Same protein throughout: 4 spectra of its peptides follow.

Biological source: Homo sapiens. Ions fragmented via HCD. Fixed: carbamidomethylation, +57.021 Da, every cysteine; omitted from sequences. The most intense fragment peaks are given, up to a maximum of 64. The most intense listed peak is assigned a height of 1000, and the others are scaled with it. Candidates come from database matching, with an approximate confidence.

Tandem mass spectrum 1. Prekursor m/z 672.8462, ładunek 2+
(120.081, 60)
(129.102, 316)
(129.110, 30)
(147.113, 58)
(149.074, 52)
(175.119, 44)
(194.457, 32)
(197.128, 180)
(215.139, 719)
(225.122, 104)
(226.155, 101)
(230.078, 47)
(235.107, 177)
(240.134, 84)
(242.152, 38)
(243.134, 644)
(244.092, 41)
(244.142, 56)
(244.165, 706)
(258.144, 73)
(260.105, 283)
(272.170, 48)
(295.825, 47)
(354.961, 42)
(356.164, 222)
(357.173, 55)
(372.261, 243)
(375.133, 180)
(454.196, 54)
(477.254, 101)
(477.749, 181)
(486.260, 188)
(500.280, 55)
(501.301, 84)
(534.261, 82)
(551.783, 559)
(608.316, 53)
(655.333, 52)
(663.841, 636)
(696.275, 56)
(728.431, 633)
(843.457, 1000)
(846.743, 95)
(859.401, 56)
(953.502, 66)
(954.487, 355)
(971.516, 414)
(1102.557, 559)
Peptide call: ELMQDGGLEKPK (99%)
Labelled peaks: y1 147.113; y2 244.165; y3 372.261; y4 501.301; y7 728.431; y8 843.457; y9 971.516; y9^2 486.260; y10 1102.557; y10^2 551.783; b2 243.134; y1-18 129.102; y2-18 226.155; y9-18 953.502; y9-17 954.487; y9-18^2 477.254; y9-17^2 477.749; b2-18 225.122; b3-18 356.164; a2 215.139; precursor-18^2 663.841; int(DGG) 230.078; int(EK-18) 240.134; int(QD) 244.092; int(EK) 258.144; int(MQ) 260.105; int(MQD) 375.133

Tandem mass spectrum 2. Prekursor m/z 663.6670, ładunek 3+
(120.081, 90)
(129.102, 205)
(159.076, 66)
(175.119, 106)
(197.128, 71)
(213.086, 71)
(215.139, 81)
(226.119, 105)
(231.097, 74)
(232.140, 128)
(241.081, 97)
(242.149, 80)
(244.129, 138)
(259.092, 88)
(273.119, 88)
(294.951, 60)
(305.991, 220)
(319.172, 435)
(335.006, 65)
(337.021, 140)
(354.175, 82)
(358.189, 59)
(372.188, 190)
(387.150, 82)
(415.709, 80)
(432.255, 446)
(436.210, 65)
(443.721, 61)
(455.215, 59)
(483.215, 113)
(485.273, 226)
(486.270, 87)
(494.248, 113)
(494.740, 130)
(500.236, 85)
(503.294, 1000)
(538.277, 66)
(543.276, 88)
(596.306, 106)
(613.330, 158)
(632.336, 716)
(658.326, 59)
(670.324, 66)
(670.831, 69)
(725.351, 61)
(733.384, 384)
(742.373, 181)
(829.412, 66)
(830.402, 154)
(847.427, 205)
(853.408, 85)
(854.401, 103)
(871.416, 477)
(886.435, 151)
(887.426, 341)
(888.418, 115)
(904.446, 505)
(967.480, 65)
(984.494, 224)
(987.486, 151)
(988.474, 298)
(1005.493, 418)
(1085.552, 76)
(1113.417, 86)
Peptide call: SRQIQEEITGNTEALSGR (90%)
Labelled peaks: y1 175.119; y2 232.140; y3 319.172; y4 432.255; y5 503.294; y6 632.336; y7 733.384; y8 847.427; y9 904.446; y10 1005.493; b5 613.330; b6 742.373; b7 871.416; b7^2 436.210; b8 984.494; b9 1085.552; b9^2 543.276; y5-17 486.270; y7-18^2 358.189; y8-18 829.412; y8-17 830.402; y8-17^2 415.709; y9-18 886.435; y9-17 887.426; y9-18^2 443.721; y10-18 987.486; y10-17 988.474; y10-18^2 494.248; y10-17^2 494.740; b5-17 596.306; b6-17 725.351; b7-18 853.408; b7-17 854.401; b8-17 967.480; b12-18^2 670.324; b12-17^2 670.831; int(TG) 159.076; int(IT-18) 197.128; int(TE-18) 213.086; int(IT) 215.139; int(TE) 231.097; int(EE-18) 241.081; int(QI) 242.149; int(EE) 259.092; int(TGN) 273.119; int(QEE) 387.150; int(IQEE) 500.236

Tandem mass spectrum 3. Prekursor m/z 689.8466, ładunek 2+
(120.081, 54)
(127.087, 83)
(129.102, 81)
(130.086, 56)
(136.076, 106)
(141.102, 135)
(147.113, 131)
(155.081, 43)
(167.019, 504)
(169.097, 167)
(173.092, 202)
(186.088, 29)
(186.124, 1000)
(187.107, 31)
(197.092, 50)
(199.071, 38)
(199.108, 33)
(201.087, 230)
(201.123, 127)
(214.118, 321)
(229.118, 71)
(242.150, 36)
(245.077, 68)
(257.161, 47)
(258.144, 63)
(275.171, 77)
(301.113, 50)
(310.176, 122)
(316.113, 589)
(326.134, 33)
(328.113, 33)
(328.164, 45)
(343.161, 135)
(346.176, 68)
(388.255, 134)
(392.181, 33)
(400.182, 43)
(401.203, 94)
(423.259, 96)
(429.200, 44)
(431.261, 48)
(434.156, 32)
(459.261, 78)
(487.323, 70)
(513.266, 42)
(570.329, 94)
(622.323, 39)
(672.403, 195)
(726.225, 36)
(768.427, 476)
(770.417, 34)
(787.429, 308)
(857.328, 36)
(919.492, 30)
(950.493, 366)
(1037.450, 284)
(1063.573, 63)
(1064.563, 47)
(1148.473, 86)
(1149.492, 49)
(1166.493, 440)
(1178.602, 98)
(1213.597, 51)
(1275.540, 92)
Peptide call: AEDLYDGQVLQK (99%)
Labelled peaks: y1 147.113; y2 275.171; y3 388.255; y4 487.323; y6 672.403; y7 787.429; y8 950.493; y9 1063.573; y10 1178.602; b2 201.087; b3 316.113; b4 429.200; y1-18 129.102; y1-17 130.086; y2-18 257.161; y2-17 258.144; a2 173.092; a4 401.203; int(DGQ) 301.113; int(DLY) 392.181; int(DGQV) 400.182; immonium Y 136.076

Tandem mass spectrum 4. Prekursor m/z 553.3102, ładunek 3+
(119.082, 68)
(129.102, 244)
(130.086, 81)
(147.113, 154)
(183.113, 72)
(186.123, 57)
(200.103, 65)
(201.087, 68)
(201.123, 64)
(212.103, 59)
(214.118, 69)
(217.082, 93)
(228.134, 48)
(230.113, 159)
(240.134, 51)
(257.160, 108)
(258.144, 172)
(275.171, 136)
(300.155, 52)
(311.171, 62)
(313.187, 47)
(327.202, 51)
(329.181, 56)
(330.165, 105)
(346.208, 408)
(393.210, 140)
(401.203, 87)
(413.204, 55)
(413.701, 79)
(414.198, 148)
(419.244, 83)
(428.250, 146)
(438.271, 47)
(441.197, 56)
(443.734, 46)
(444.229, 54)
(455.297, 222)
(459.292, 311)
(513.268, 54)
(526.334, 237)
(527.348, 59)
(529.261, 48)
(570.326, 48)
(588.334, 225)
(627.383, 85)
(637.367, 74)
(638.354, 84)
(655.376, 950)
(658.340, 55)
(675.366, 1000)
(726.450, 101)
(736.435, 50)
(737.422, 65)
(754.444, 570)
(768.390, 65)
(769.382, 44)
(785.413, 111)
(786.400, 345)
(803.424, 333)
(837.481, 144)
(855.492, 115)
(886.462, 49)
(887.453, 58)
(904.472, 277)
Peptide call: KLNVAEVTQSEIAQK (99%)
Labelled peaks: y1 147.113; y2 275.171; y3 346.208; y4 459.292; y5 588.334; y6 675.366; y7 803.424; y8 904.472; b4 455.297; b5 526.334; b6 655.376; b7 754.444; b8 855.492; b8^2 428.250; y1-18 129.102; y1-17 130.086; y2-18 257.160; y2-17 258.144; y3-17 329.181; y5-18 570.326; y6-17 658.340; y7-18 785.413; y7-17 786.400; y7-18^2 393.210; y8-18 886.462; y8-17 887.453; y8-18^2 443.734; y8-17^2 444.229; b4-17 438.271; b6-18 637.367; b6-17 638.354; b7-18 736.435; b7-17 737.422; b8-18 837.481; b8-18^2 419.244; a6 627.383; a7 726.450; int(VT-18) 183.113; int(NV-28) 186.123; int(AQ) 200.103; int(AE) 201.087; int(VT) 201.123; int(TQ-18) 212.103; int(NV) 214.118; int(SE) 217.082; int(LN) 228.134; int(TQ) 230.113; int(VAE) 300.155; int(IAQ) 313.187; int(LNV) 327.202; int(EVT) 330.165; int(AEVT) 401.203; int(NVAE) 414.198

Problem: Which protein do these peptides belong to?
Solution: Alpha-parvin (PARVA, Q9NVD7).

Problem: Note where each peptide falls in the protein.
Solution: AEDLYDGQVLQK (120-131), KLNVAEVTQSEIAQK (140-154), SRQIQEEITGNTEALSGR (227-244), ELMQDGGLEKPK (332-343).

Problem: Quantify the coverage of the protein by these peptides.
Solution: 57 of 372 amino acid residues (15%).